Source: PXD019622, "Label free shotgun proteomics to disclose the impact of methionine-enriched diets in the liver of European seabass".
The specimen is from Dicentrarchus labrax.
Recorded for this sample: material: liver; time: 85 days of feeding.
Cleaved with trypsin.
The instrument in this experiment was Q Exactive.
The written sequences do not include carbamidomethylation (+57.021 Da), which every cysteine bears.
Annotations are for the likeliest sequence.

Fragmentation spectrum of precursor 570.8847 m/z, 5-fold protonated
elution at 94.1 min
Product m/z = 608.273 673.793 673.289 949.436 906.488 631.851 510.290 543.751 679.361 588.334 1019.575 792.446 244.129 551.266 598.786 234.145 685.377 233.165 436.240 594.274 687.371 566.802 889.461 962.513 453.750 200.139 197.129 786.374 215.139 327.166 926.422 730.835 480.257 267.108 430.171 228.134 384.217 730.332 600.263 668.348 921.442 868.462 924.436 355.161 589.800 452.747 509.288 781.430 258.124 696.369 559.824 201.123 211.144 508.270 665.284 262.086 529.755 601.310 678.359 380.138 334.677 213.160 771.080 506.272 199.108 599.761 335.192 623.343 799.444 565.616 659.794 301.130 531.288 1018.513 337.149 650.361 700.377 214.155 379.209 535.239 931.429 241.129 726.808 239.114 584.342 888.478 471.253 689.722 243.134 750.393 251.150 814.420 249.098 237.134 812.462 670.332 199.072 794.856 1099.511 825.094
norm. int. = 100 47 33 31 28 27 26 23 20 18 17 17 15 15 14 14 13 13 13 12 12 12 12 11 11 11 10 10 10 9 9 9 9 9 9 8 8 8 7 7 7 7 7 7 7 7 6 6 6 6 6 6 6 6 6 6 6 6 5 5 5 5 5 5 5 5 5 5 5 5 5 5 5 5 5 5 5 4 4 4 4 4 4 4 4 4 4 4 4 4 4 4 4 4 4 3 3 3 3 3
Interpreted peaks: 234.145 y2 +SK; 335.192 y3 +T; 436.240 y4 +T; 551.266 y5 +D; 679.361 y6 +K; 792.446 y7 +L; 906.488 y8 +N; 453.750 y8++; 1019.575 y9 +I; 510.290 y9++; 559.824 y10++ +V; 588.334 y11++ +G; 631.851 y12++ +S; 696.369 y13++ +E; 673.289 b6; 337.149 b6++; 786.374 b7 +L; 949.436 b8 +Y; 543.751 b9++ +H; 608.273 b10++ +E; 673.793 b11++ +M; 730.332 b12++ +I; 794.856 b13++ +E; 888.478 y8-H2O; 889.461 y8-NH3; 623.343 y12-NH3++; 687.371 y13-H2O++; 241.129 b2-NH3; 931.429 b8-H2O; 535.239 b9-NH3++; 599.761 b10-NH3++; 665.284 b11-NH3++; 921.442 a8; 200.139 IN-CO internal; 213.160 VI internal; 215.139 IE-CO internal; 228.134 IN internal; 239.114 HE-CO internal; 243.134 IE internal; 244.129 KD internal; 249.098 HE-H2O internal; 267.108 HE internal; 301.130 YH internal; 430.171 YHE internal; 471.253 NLKD internal; 730.835 b12++ M+1
Best hit: TREGNDLYHEMIESGVINLKDTTSK
Match confidence: very high
Intensity explained: 65%